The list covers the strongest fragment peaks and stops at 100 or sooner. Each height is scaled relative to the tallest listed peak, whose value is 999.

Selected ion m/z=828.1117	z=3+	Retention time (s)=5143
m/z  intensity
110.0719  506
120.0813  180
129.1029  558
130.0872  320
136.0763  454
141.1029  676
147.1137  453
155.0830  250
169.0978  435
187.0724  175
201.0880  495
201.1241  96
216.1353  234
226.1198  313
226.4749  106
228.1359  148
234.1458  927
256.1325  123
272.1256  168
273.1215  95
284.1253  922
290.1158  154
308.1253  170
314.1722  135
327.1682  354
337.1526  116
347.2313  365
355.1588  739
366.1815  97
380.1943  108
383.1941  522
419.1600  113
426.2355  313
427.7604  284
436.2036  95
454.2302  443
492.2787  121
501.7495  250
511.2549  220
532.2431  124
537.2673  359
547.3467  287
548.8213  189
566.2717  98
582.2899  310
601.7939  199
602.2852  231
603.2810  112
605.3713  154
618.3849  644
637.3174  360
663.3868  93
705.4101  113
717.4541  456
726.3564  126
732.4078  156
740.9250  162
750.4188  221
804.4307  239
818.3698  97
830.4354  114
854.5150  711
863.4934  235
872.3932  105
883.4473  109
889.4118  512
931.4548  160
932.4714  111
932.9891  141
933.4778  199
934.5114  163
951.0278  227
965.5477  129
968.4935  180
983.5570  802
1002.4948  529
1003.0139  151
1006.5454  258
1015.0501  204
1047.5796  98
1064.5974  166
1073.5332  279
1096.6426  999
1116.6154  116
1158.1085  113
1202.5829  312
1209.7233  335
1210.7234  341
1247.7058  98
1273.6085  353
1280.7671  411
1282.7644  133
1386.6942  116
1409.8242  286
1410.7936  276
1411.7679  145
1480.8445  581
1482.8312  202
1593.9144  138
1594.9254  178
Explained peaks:
147.1137  y1 +K
234.1458  y2 +S
347.2313  y3 +L
547.3467  y5 +SL
618.3849  y6 +A
717.4541  y7 +V
854.5150  y8 +H
427.7604  y8^2
983.5570  y9 +E
492.2787  y9^2
1096.6426  y10 +I
548.8213  y10^2
1209.7233  y11 +I
605.3713  y11^2
1280.7671  y12 +A
1409.8242  y13 +E
705.4101  y13^2
1480.8445  y14 +A
740.9250  y14^2
1593.9144  y15 +I
951.0278  y18^2 +GSY
1015.0501  y19^2 +Q
1064.5974  y20^2 +V
169.0978  b2 +PA
226.1198  b3 +G
355.1588  b4 +E
454.2302  b5 +V
582.2899  b6 +Q
889.4118  b9 +GSY
1002.4948  b10 +I
1073.5332  b11 +A
1202.5829  b12 +E
1273.6085  b13 +A
1386.6942  b14 +I
883.4473  b17^2 +IEH
932.9891  b18^2 +V
968.4935  b19^2 +A
129.1029  y1-H2O
130.0872  y1-NH3
216.1353  y2-H2O
965.5477  y9-H2O
732.4078  y14-NH3^2
1006.5454  y19-NH3^2
337.1526  b4-H2O
872.3932  b9-NH3
1003.0139  b20-H2O^2
141.1029  a2
327.1682  a4
426.2355  a5
187.0724  int. GE
201.0880  int. AE
201.1241  int. SL
228.1359  int. VQ
272.1256  int. AEA
273.1215  int. QGS
290.1158  int. GSY-H2O
308.1253  int. GSY
314.1722  int. IAE
366.1815  int. EHV
380.1943  int. IEH
110.0719  imm. H
136.0763  imm. Y
1210.7234  y11 isotope
1594.9254  y15 isotope
Putative peptide: PAGEVQGSYIAEAIIEHVASLLSK, 65%; else APGEVQGSYIAEAIIEHVASLLSK, 10%
Neutral mass: 2481.313 Da

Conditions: Digestion of the proteins employed trypsin. Peptides were fragmented with HCD.